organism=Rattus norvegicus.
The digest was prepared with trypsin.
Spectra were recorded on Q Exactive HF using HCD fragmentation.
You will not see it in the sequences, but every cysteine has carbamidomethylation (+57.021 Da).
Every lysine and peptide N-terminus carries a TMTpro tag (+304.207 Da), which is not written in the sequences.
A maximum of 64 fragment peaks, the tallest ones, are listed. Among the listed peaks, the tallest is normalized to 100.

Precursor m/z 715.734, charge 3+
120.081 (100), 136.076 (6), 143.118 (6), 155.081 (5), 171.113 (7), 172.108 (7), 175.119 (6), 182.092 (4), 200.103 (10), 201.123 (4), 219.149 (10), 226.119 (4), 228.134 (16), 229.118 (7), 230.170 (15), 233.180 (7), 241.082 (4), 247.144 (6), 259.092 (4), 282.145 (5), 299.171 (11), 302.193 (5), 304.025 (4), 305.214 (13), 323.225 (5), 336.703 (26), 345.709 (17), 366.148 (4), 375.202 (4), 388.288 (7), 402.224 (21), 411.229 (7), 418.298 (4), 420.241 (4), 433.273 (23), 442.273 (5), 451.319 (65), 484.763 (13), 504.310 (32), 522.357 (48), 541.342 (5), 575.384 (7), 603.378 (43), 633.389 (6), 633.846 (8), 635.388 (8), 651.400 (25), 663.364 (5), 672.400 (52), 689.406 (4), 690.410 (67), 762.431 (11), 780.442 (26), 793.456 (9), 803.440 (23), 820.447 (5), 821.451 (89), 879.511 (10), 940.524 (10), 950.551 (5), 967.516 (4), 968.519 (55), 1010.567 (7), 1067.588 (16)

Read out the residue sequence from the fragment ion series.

The precursor is at m/z 715.734, its charge is 3+, and its neutral mass is 2144.180 Da.

y series, read from the C-terminus, beginning at water plus a proton (19.018):
y1 451.319: +432.301 = K(+304.21)
y2 522.357: +71.038 = A
y3 651.400: +129.043 = E
y4 780.442: +129.042 = E
y5 879.511: +99.069 = V
y6 950.551: +71.040 = A
Difference between MH+ and the last y ion: 1194.64 = an unresolved gap

b series from the N-terminal end, starting value H+ (1.007):
b1 433.273: +432.266 = Q with the terminal +304.21
b2 504.310: +71.037 = A
b3 603.378: +99.068 = V
b4 690.410: +87.032 = S
b5 821.451: +131.041 = M
b6 968.519: +147.068 = F
b7 1067.588: +99.069 = V

Given the precursor mass, the b ion at 1067.588 and the y ion at 950.551 break bonds that are 128.06 apart: Q

Match = QAVSMFVQAVEEAK, mass (calc.) = 2144.180 Da.

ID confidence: 99%
Identified fragments:
mz,ion
120.08,imm. F
143.12,internal AV-CO
171.11,internal AV
172.11,internal QA-CO
200.10,internal QA
201.12,internal VE-CO
219.15,internal FV-CO
228.13,internal VQ
229.12,internal VE
241.08,internal EE-H2O
247.14,internal FV
259.09,internal EE
299.17,internal VQA
305.21,cleaved tag
366.15,internal SMF
375.20,internal FVQ
433.27,b1
451.32,y1
504.31,b2
522.36,y2
575.38,a3
603.38,b3
633.39,y3-H2O
651.40,y3
672.40,b4-H2O
690.41,b4
762.43,y4-H2O
780.44,y4
793.46,a5
803.44,b5-H2O
821.45,b5
879.51,y5
940.52,a6
950.55,y6
968.52,b6
1067.59,b7